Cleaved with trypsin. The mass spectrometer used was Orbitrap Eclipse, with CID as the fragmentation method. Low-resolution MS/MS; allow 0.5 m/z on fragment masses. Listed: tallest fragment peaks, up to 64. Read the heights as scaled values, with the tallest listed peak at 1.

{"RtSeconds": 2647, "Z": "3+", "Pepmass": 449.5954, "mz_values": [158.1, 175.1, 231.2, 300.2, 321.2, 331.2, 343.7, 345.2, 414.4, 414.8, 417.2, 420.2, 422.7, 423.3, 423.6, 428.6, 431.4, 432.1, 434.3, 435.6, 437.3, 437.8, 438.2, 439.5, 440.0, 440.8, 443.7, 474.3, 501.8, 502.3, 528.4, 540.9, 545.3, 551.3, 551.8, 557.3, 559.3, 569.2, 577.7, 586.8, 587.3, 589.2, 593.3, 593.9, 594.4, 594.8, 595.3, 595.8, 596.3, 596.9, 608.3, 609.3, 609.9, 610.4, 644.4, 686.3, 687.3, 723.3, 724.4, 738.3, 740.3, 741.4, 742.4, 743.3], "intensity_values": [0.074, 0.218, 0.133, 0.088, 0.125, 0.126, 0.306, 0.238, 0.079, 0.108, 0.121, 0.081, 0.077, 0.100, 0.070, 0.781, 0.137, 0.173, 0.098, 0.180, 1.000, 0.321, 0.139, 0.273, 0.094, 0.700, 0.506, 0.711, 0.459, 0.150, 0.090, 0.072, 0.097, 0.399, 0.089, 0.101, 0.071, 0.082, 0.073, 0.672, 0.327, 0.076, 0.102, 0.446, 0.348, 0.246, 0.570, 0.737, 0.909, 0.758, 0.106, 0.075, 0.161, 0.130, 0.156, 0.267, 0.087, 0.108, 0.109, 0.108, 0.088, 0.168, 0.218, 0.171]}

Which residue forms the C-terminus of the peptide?
The residue is arginine (R).

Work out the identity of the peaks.
437.3 -> b(5)²⁺; 474.3 -> y(4); 586.8 -> b(8)²⁺; 501.8 -> b(6)²⁺; 551.3 -> b(7)²⁺; 343.7 -> y(6)²⁺; 686.3 -> y(6); 345.2 -> y(3); 175.1 -> y(1); 644.4 -> b(3)-NH3; 231.2 -> b(1)²⁺; 331.2 -> b(3)²⁺; 687.3 -> y(6)+i; 589.2 -> y(5); 158.1 -> y(1)-NH3

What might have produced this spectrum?
- (tmtpro)-RLSPDEVAR | 99%